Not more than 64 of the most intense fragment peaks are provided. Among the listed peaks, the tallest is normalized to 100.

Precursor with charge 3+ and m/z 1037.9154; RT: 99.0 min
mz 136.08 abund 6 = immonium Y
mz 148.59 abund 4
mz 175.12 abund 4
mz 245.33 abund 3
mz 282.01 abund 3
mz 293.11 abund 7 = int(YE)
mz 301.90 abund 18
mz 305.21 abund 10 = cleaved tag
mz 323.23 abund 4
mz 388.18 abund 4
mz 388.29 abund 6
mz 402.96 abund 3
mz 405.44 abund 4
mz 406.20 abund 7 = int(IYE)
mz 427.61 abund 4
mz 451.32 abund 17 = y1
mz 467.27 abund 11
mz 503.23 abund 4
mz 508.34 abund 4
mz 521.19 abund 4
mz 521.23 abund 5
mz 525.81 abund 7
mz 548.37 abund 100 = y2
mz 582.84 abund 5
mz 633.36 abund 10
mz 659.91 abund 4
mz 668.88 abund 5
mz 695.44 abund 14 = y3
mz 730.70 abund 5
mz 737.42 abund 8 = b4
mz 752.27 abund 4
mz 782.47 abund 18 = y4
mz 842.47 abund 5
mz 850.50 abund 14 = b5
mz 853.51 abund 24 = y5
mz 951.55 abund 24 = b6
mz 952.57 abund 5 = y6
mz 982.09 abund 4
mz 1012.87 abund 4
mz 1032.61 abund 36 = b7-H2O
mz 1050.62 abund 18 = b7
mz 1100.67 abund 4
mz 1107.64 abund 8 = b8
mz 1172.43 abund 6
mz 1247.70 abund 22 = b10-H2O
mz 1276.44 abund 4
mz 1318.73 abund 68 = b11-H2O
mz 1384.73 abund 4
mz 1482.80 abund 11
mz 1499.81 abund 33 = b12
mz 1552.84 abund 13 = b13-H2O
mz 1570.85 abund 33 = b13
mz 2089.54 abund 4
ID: [+304.2071]-ATM[+15.9949]ILTVGGTAYAIYELAVASFPK[+304.2071]
Conf.: very high
Mods: a TMTpro tag on the N-terminus, oxidation on M3 and a TMTpro tag on K24; Matched intensity: 74%; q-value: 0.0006; Order not fixed by the main ion series: A1-I4, G9-Y12, I14-A18

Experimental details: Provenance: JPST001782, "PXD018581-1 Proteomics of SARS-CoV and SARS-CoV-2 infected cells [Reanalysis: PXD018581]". H1299 cells infected with SARS-CoV or SARS-CoV-2 or uninfected; TMT-labelled proteome and phosphopeptide-enriched samples analysed on a Q Exactive HF-X; reanalysed with MaxQuant. Sample details: organism: Homo sapiens; strain: H1299; material: cells. Proteins were cut into peptides with trypsin. Spectra from Q Exactive HF-X.